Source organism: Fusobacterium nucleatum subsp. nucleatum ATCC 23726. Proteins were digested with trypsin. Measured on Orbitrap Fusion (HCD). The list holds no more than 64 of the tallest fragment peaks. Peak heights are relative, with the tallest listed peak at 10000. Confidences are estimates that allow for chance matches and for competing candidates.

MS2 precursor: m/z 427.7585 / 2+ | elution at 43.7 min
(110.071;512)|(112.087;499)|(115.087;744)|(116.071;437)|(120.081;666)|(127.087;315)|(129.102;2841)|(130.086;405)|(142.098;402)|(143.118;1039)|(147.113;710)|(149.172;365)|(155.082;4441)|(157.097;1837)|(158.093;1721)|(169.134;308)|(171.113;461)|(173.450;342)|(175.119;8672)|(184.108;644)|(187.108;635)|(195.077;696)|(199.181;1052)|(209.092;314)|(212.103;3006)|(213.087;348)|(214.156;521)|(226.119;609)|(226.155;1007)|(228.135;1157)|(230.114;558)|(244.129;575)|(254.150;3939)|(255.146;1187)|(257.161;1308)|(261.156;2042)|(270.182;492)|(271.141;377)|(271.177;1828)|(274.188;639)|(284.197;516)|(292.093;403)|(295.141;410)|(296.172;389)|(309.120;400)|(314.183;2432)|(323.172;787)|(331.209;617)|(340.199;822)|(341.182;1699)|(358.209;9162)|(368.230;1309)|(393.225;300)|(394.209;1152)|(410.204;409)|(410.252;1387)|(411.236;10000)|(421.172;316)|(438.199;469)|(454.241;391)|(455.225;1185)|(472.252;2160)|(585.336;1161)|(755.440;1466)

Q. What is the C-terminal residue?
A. It is lysine (K).

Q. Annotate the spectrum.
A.
ion	m/z
a2	129.102
y1-NH3	130.086
y1	147.113
b2	157.097
y2-NH3	244.129
y2	261.156
b3	270.182
int GII	284.197
y3-H2O	340.199
y3-NH3	341.182
y3	358.209
y4-H2O	454.241
y4-NH3	455.225
y4	472.252
y5	585.336
y7	755.440

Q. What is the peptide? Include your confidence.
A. VGIINPNK (0.99)

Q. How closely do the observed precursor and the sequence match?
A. The calculated m/z comes out at 427.7584, for an error of +0.3 ppm.

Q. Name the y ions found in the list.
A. y1, y2, y3, y4, y5 and y7.

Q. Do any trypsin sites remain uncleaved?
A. No.

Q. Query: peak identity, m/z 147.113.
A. Ion y1 is the peak at m/z 147.113: the last residue (K), charge 1+.